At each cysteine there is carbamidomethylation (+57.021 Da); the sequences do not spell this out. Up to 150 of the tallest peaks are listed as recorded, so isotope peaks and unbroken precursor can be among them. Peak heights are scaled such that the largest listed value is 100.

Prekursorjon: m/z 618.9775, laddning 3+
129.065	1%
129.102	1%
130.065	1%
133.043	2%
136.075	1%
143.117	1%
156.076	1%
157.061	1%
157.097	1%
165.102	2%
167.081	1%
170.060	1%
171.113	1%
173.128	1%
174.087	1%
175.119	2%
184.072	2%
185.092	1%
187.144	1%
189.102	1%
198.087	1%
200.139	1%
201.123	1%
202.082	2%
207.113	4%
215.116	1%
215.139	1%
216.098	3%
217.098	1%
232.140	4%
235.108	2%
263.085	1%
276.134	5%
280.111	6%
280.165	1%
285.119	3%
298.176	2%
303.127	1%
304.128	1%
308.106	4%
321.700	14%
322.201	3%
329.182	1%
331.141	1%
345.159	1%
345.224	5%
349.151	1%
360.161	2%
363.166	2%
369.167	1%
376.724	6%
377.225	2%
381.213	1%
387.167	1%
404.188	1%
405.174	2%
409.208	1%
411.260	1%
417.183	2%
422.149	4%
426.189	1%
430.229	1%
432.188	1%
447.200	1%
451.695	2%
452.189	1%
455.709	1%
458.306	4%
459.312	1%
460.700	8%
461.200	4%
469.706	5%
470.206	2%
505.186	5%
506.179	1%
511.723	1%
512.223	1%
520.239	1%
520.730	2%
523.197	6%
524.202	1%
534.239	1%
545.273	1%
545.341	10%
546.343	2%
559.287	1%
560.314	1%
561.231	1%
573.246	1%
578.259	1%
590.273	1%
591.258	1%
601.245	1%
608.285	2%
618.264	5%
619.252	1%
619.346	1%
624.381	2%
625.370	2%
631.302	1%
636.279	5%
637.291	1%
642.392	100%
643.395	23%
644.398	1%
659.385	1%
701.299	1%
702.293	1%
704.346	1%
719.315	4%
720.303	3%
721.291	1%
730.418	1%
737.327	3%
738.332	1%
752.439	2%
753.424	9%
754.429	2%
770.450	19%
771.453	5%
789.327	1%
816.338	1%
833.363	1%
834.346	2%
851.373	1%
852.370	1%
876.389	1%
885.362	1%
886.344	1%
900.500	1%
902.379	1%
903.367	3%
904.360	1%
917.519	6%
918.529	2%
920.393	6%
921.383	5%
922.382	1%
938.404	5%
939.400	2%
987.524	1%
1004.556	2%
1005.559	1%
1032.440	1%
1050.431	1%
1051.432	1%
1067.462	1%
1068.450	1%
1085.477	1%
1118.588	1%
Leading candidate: CFNTLTNSFQPSLLGR [99%]
Modified residues: only the fixed ones
Molecular formula: C81H127N23O25S
Monoisotopic mass: 1853.9094 Da
Precursor error: +0.7 ppm
Intensity explained: 78%
Bond coverage: 14 of 15
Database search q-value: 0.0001
Source protein: Double-stranded RNA-specific adenosine deaminase (ADAR, P55265)
Protein positions: 851-866
Observed mass: 1853.911 Da
Residues whose order the peaks leave open: C1-F2
Fragment annotation: 133.043 a_1, 143.117 int. LG-CO, 157.097 int. PS-CO, 167.081 int. PS-H2O, 171.113 int. LG, 173.128 int. SL-CO, 174.087 int. NS-CO, 175.119 y_1, 184.072 int. NS-H2O, 185.092 int. PS, 187.144 int. TL-CO, 198.087 int. NT-H2O, 201.123 int. SL, 202.082 int. NS, 207.113 int. SF-CO, 215.116 y_2-NH3, 215.139 int. TL, 216.098 int. NT, 217.098 int. SF-H2O, 232.140 y_2, 235.108 int. SF, 276.134 int. FQ, 280.111 a_2, 280.165 int. PSL-H2O, 298.176 int. PSL, 308.106 b_2, 321.700 y_6++, 322.201 y_6++ isotope, 329.182 int. NTL, 331.141 int. NSF-H2O, 345.224 y_3, 349.151 int. NSF, 363.166 int. FNT, 376.724 y_7-H2O++, 377.225 y_7-H2O++ isotope, 411.260 int. PSLL, 422.149 b_3, 430.229 int. NTLT, 458.306 y_4, 459.312 y_4 isotope, 505.186 b_4-H2O, 523.197 b_4, 524.202 b_4 isotope, 545.341 y_5, 546.343 y_5 isotope, 608.285 a_5, 624.381 y_6-H2O, 625.370 y_6-NH3, 636.279 b_5, 642.392 y_6, 643.395 y_6 isotope, 644.398 y_6 2nd isotope, 719.315 b_6-H2O, 720.303 b_6-NH3, 737.327 b_6, 738.332 b_6 isotope, 752.439 y_7-H2O, 753.424 y_7-NH3, 754.429 y_7-NH3 isotope, 770.450 y_7, 771.453 y_7 isotope, 833.363 b_7-H2O, 834.346 b_7-NH3, 851.373 b_7, 852.370 b_7 isotope, 900.500 y_8-NH3, 917.519 y_8, 918.529 y_8 isotope, 920.393 b_8-H2O, 921.383 b_8-NH3, 922.382 b_8-NH3 isotope, 938.404 b_8, 939.400 b_8 isotope, 987.524 y_9-NH3, 1004.556 y_9, 1005.559 y_9 isotope, 1067.462 b_9-H2O, 1068.450 b_9-NH3, 1085.477 b_9, 1118.588 y_10

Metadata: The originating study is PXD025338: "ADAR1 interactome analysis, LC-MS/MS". Taxonomy: Homo sapiens. The sample: strain: HEK-293T; material: cells. Proteins were digested with trypsin. Instrument used: Q Exactive. Fragmentation used: HCD.